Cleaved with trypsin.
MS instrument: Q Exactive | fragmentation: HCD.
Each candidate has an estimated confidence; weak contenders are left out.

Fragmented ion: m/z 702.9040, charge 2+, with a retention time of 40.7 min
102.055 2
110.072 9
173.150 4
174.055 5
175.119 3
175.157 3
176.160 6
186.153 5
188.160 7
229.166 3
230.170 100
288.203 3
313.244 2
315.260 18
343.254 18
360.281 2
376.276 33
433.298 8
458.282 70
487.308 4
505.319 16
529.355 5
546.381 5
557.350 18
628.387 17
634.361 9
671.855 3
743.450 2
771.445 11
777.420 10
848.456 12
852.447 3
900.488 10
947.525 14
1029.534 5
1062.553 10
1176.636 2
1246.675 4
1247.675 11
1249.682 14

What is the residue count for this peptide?
It has 8 residues.

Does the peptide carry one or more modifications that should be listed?
Yes. Mods: a TMT 6/10/11-plex tag on the N-terminus, methylation on E5 and a TMT 6/10/11-plex tag on K8.

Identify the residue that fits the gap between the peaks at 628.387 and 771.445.
The spacing of 143.058 matches glutamate (E) with methylation, whose residue mass is 143.058.

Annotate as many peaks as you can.
Imm-E = 102.055 | cleaved tag = 230.170 | a1 = 315.260 | b1 = 343.254 | y1 = 376.276 | b2 = 458.282 | y2-18 = 487.308 | y2 = 505.319 | a3 = 529.355 | b3 = 557.350 | b4 = 628.387 | y3 = 634.361 | a5 = 743.450 | b5 = 771.445 | y4 = 777.420 | y5 = 848.456 | b6 = 900.488 | y6 = 947.525 | b7 = 1029.534 | y7 = 1062.553

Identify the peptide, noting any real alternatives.
1. (+229.16)-IDVAE(+14.02)EEK(+229.16) (90%)

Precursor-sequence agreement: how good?
Calculated m/z: 702.9030; error: +1.5 ppm.

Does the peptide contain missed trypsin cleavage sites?
Missed sites: 0.

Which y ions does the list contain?
y1, y2, y3, y4, y5, y6 and y7.

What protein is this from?
Troponin I, fast skeletal muscle (Tnni2, P13412), residues 72 to 79.